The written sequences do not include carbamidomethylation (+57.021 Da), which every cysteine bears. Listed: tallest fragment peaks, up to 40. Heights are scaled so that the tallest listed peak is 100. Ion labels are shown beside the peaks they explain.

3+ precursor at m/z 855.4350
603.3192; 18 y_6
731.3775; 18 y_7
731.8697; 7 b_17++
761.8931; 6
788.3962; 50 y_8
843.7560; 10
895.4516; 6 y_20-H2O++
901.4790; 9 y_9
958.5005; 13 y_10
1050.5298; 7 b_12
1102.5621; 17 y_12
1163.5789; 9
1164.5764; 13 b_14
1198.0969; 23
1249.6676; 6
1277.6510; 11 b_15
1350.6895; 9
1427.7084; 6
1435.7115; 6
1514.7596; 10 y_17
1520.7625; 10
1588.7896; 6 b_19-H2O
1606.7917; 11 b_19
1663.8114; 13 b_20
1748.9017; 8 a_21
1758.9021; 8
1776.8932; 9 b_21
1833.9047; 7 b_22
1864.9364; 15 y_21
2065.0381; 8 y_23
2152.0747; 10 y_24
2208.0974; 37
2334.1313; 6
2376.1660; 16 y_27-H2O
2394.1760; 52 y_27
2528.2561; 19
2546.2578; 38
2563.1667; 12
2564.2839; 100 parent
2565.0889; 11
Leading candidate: GIGQGSSIGHGVGGIGQGSGIGQGNSIGR
Chance of being right: 0.90
Modified residues: none
Elemental formula: C104H174N38O38
Calculated monoisotopic mass: 2563.2851 Da
Error: -0.8 ppm
Intensity explained: 67%
Backbone bonds with an ion: 13 of 28
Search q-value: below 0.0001
From protein: Fibroin heavy chain-like isoform X1 (LOC113111439, A0A6P6QF73)
Residues whose order the peaks leave open: G1-I2, G3-G5, S7-I8, G9-V12, G16-Q17, G18-S19, G24-R29

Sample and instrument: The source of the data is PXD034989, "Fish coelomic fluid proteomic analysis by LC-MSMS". The digest was prepared with trypsin. The measurements were made on timsTOF Pro.